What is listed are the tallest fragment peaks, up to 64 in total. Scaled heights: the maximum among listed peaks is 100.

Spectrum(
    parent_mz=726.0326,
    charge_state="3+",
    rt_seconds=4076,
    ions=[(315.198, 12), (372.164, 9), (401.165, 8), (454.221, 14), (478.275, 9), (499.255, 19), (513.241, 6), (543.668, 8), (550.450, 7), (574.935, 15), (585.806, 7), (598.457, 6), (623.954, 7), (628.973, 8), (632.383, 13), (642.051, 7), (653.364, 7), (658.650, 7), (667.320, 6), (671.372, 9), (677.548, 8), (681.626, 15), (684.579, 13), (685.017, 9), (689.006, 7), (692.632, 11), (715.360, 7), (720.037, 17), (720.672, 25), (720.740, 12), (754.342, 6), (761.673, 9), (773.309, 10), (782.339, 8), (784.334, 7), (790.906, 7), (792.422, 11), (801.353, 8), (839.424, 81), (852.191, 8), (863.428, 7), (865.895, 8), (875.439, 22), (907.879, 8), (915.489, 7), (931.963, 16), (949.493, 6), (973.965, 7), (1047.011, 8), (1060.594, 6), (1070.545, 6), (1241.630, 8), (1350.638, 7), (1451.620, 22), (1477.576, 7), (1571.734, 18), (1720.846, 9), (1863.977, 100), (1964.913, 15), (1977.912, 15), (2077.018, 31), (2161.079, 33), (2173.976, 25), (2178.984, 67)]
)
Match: VDVNAPDVQAPDWHLKM(ox)PK (90%)
Formula: C97H150N26O29S; Monoisotopic mass: 2175.0783 Da; Precursor error: -1.1 ppm; Bond coverage: 6 of 18; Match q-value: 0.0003; Neutral mass: 2175.076 Da; Order not fixed by the main ion series: D2-V3, N4-A5, D7-P11, D12-H14, L15-K19
What each peak is:
- 839.424: y14++
- 2077.018: y18
- 499.255: b5
- 720.037: parent-H2O+++
- 931.963: y16++
- 632.383: y5
- 790.906: y13++
- 1070.545: y8

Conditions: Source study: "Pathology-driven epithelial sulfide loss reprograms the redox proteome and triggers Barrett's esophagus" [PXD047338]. Species of origin: Homo sapiens. The sample: material: esophageal biopsy. Protease for the digest: trypsin. Tandem mass spectra were obtained on timsTOF Pro 2.